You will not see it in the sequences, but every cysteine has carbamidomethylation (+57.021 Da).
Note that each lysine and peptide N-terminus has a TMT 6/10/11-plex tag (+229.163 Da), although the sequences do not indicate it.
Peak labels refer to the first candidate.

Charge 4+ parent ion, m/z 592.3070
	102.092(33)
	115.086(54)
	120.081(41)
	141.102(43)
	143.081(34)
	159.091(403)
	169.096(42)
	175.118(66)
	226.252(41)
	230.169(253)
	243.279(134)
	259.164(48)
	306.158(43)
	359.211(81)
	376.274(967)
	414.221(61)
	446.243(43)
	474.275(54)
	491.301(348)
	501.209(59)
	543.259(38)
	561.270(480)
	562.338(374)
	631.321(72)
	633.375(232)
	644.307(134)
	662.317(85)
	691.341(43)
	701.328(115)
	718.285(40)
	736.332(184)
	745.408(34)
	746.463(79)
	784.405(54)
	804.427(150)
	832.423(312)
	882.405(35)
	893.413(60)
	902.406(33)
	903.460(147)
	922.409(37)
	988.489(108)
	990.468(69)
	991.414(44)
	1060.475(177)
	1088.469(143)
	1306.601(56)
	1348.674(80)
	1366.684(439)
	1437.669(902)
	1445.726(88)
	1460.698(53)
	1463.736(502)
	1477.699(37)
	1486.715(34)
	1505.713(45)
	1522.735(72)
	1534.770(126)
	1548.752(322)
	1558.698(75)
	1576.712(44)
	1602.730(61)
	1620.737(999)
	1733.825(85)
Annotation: 1620.737 -> b_13 | 376.274 -> y_1 | 1463.736 -> y_11 | 561.270 -> b_3 | 1366.684 -> y_10 | 159.091 -> immonium W | 562.338 -> y_3 | 491.301 -> y_2 | 832.423 -> b_6 | 230.169 -> tag ion | 633.375 -> y_4 | 804.427 -> a_6 | 903.460 -> b_7 | 644.307 -> b_4-H2O | 1534.770 -> y_12 | 701.328 -> b_5-H2O | 1445.726 -> y_11-H2O | 662.317 -> b_4 | 1733.825 -> b_14 | 359.211 -> b_1 | 1348.674 -> y_10-H2O | 746.463 -> y_5 | 1602.730 -> b_13-H2O | 115.086 -> int AA-CO | 474.275 -> y_2-NH3 | 141.102 -> int AP-CO | 446.243 -> b_2 | 169.096 -> int AP | 543.259 -> y_7^2+ | 143.081 -> int AA
Likeliest peptide: ESDTGLAPPALWDLAADK plus a potassium ion in place of a proton (+37.956 Da), site not determined [0.90]
Source protein: 26S proteasome regulatory subunit 7 (NEMVEDRAFT_v1g189255, A7SFJ3)
Taxon: Nematostella vectensis

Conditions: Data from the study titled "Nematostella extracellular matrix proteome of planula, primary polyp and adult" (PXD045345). The material is from Nematostella vectensis. Sample details: material: decellularized mesoglea (extracellular matrix). Digestion protease: trypsin. Acquisition instrument: Q Exactive.